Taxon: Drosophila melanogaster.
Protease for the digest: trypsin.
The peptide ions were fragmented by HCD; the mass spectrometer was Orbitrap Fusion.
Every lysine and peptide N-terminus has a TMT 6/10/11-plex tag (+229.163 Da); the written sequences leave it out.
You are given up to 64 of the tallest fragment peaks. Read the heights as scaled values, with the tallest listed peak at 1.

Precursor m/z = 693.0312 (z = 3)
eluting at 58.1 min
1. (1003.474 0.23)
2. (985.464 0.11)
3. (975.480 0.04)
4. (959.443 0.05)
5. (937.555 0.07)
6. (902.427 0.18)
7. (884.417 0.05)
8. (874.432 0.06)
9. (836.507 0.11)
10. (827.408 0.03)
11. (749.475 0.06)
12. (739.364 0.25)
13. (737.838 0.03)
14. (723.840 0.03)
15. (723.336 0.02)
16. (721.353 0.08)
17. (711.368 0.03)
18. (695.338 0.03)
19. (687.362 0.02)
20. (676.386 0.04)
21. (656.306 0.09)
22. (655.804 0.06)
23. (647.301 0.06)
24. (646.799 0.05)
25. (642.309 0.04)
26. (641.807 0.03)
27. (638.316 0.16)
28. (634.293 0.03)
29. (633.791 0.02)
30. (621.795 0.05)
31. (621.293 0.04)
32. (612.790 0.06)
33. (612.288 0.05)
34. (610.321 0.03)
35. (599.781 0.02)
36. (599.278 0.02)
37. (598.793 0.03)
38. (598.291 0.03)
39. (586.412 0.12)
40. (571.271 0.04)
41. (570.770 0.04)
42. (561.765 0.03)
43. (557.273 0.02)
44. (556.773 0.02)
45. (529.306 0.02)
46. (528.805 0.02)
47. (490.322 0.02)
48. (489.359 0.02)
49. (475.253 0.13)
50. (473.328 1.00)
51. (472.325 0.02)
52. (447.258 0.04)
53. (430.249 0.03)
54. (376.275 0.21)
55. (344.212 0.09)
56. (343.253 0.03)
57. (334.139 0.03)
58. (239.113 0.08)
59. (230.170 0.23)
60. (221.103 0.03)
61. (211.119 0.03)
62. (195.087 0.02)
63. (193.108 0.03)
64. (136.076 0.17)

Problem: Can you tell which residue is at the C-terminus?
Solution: It is lysine (K).

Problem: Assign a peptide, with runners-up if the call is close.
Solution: NMYTYTHTSYLPK
Confidence: firm

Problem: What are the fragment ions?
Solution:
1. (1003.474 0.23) [b6]
2. (985.464 0.11) [b6-18]
3. (975.480 0.04) [a6]
4. (959.443 0.05) [?]
5. (937.555 0.07) [y6]
6. (902.427 0.18) [b5]
7. (884.417 0.05) [b5-18]
8. (874.432 0.06) [a5]
9. (836.507 0.11) [y5]
10. (827.408 0.03) [?]
11. (749.475 0.06) [y4]
12. (739.364 0.25) [b4]
13. (737.838 0.03) [?]
14. (723.840 0.03) [?]
15. (723.336 0.02) [?]
16. (721.353 0.08) [b4-18]
17. (711.368 0.03) [a4]
18. (695.338 0.03) [?]
19. (687.362 0.02) [precursor-17(3+)]
20. (676.386 0.04) [?]
21. (656.306 0.09) [b9-18(2+)+i]
22. (655.804 0.06) [b9-18(2+)]
23. (647.301 0.06) [?]
24. (646.799 0.05) [?]
25. (642.309 0.04) [?]
26. (641.807 0.03) [?]
27. (638.316 0.16) [b3]
28. (634.293 0.03) [?]
29. (633.791 0.02) [?]
30. (621.795 0.05) [b8(2+)+i]
31. (621.293 0.04) [b8(2+)]
32. (612.790 0.06) [b8-18(2+)+i]
33. (612.288 0.05) [b8-18(2+)]
34. (610.321 0.03) [a3]
35. (599.781 0.02) [?]
36. (599.278 0.02) [?]
37. (598.793 0.03) [?]
38. (598.291 0.03) [?]
39. (586.412 0.12) [y3]
40. (571.271 0.04) [b7(2+)+i]
41. (570.770 0.04) [b7(2+)]
42. (561.765 0.03) [b7-18(2+)]
43. (557.273 0.02) [?]
44. (556.773 0.02) [?]
45. (529.306 0.02) [y7-18(2+)+i]
46. (528.805 0.02) [y7-18(2+)]
47. (490.322 0.02) [?]
48. (489.359 0.02) [?]
49. (475.253 0.13) [b2]
50. (473.328 1.00) [y2]
51. (472.325 0.02) [?]
52. (447.258 0.04) [a2]
53. (430.249 0.03) [?]
54. (376.275 0.21) [y1]
55. (344.212 0.09) [b1]
56. (343.253 0.03) [?]
57. (334.139 0.03) [?]
58. (239.113 0.08) [int TH]
59. (230.170 0.23) [cleaved tag]
60. (221.103 0.03) [int TH-18]
61. (211.119 0.03) [int TH-28]
62. (195.087 0.02) [?]
63. (193.108 0.03) [?]
64. (136.076 0.17) [Imm-Y]

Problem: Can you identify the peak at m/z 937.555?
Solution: What appears at m/z 937.555 is y6, namely the last 6 residues (TSYLPK), charge 1+.

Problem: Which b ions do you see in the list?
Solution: b1, b2, b3, b4, b5, b6, b7 and b8.